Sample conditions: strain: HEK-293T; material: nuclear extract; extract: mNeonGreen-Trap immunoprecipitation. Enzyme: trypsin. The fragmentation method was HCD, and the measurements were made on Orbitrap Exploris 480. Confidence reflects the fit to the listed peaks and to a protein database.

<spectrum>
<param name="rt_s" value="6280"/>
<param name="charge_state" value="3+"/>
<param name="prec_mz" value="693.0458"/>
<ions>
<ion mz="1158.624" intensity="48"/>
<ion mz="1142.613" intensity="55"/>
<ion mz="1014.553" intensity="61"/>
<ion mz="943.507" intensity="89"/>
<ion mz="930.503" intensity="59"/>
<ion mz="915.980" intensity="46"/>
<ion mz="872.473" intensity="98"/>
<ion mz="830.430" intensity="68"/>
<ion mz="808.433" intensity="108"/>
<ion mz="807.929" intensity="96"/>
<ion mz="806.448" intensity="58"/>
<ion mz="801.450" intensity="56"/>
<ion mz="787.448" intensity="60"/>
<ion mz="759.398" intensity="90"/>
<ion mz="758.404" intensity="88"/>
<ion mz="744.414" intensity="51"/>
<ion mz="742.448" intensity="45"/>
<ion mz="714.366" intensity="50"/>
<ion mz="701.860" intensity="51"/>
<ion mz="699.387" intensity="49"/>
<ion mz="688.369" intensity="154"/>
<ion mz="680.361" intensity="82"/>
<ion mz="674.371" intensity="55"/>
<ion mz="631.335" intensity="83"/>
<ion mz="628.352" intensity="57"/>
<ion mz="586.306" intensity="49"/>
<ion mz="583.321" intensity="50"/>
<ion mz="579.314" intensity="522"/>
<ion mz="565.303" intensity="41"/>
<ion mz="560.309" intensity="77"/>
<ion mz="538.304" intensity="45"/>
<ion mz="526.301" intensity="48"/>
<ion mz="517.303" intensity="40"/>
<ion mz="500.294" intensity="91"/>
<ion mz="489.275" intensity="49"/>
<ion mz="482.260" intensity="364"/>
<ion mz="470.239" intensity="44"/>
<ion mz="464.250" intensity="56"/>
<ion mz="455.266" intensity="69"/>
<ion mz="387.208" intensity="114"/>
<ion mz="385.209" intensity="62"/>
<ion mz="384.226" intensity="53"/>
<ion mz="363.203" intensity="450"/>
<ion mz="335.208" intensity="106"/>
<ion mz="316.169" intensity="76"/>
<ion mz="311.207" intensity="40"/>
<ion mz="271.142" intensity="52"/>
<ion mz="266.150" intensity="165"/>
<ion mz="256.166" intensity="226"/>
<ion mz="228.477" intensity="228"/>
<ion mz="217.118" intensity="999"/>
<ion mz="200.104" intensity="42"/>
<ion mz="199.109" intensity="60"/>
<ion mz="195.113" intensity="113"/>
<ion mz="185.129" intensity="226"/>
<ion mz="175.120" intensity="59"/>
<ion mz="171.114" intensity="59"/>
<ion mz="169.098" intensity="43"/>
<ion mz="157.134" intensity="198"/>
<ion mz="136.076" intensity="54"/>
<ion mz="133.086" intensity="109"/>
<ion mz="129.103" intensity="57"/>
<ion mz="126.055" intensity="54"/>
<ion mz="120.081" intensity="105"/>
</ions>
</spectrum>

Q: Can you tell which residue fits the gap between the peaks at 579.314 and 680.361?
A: Observed 101.047, residue mass 101.048, matched to threonine (T).

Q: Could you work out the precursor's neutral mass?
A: It is 2076.116 Da, since (m/z − 1.00728) × 3 gives that value.

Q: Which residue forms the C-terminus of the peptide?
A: That is threonine (T).

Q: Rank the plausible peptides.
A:
1. ALAMLMLGAAAAGALATPPPAPT (very high, 99%)

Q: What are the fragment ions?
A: 157.134 [a2]; 169.098 [int(PA)]; 171.114 [int(LG)]; 185.129 [b2]; 195.113 [int(PP)]; 199.109 [y2-H2O]; 200.104 [int(GAA)]; 217.118 [y2]; 256.166 [b3]; 266.150 [int(PPA)]; 271.142 [int(GAAA)]; 316.169 [int(LAM)]; 363.203 [int(PPPA)]; 385.209 [y4]; 387.208 [b4]; 464.250 [y5-H2O]; 482.260 [y5]; 500.294 [b5]; 579.314 [y6]; 631.335 [b6]; 680.361 [y7]; 744.414 [b7]; 801.450 [b8]; 872.473 [b9]; 943.507 [b10]; 1014.553 [b11]; 1142.613 [b13]